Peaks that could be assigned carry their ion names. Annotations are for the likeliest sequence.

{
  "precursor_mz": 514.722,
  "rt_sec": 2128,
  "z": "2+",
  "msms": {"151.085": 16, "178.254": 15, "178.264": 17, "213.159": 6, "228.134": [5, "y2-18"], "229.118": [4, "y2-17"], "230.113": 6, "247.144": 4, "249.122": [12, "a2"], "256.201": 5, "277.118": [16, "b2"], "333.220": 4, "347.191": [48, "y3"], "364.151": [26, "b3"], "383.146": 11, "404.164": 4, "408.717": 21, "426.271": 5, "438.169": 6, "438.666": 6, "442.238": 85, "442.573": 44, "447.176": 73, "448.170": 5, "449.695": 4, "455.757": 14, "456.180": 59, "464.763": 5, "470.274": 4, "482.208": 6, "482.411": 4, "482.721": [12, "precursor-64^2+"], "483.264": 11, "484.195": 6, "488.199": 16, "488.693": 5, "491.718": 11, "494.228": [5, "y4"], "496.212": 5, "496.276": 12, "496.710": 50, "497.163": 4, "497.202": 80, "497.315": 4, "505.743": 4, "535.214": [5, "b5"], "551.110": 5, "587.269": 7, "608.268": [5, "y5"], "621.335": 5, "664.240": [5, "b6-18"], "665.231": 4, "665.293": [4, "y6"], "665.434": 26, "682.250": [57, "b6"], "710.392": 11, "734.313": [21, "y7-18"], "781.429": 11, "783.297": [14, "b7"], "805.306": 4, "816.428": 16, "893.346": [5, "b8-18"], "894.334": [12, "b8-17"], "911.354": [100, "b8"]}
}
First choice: FESGNM(ox)TQV (firm, 99%)
Modifications: oxidation on M6; Theoretical neutral mass: 1027.4281 Da; Matched intensity: 33%; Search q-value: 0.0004; Organism: Homo sapiens; Precursor neutral mass: 1027.429 Da; Order not shown by the fragments: F1-E2

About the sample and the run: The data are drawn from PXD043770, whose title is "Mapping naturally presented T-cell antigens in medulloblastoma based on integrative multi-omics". This one is from Homo sapiens. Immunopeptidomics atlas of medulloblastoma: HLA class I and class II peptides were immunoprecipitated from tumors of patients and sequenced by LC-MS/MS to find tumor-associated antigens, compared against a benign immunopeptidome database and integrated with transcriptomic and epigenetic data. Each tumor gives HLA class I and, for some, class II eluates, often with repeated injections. Sample details: material: brain tumor tissue; clinical group: medulloblastoma; extract: HLA class I immunoprecipitation (W6/32). Sample preparation did not include digestion with a protease. The fragmentation method was CID, and the measurements were made on Orbitrap Fusion Lumos.